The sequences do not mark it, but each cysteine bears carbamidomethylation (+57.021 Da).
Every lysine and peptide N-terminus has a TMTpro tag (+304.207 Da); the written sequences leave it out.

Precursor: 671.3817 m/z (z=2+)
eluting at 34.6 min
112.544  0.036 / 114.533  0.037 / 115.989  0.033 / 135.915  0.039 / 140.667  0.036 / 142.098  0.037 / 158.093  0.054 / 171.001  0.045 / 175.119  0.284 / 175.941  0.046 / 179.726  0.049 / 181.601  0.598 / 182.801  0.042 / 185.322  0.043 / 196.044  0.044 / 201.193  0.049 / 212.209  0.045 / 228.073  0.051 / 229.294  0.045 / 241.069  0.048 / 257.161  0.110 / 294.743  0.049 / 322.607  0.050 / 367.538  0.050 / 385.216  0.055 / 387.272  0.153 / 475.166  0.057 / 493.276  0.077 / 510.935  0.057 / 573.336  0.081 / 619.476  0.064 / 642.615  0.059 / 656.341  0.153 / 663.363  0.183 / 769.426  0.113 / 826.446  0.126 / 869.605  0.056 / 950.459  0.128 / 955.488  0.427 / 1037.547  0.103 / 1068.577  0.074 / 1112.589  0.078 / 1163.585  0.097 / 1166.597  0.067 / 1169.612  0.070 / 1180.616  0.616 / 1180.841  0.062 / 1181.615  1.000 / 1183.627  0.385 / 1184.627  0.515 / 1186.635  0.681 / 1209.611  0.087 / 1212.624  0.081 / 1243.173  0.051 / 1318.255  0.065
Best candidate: GMYLGEIVR, 99%
Molecular formula: C54[13C]7H101N13[15N]2O16S
Precursor error: +3.1 ppm
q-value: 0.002
Specificity: one end was not made by the enzyme
Order not fixed by the main ion series: G1-M2
Fragment matches:
m/z 175.119: y1
m/z 387.272: y3
m/z 573.336: y5
m/z 493.276: b2
m/z 656.341: b3
m/z 769.426: b4
m/z 826.446: b5
m/z 955.488: b6
m/z 1068.577: b7
m/z 158.093: y1-NH3
m/z 257.161: y2-NH3

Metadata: Sample organism: Mus musculus. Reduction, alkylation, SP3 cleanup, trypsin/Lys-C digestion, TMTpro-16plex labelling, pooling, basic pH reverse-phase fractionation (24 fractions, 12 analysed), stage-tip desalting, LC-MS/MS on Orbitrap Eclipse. Recorded for this sample: multiplex: pooled TMTpro-16plex channels of mixed experimental conditions. The digest was prepared with trypsin. Fragmentation by HCD; spectra measured on Orbitrap Eclipse.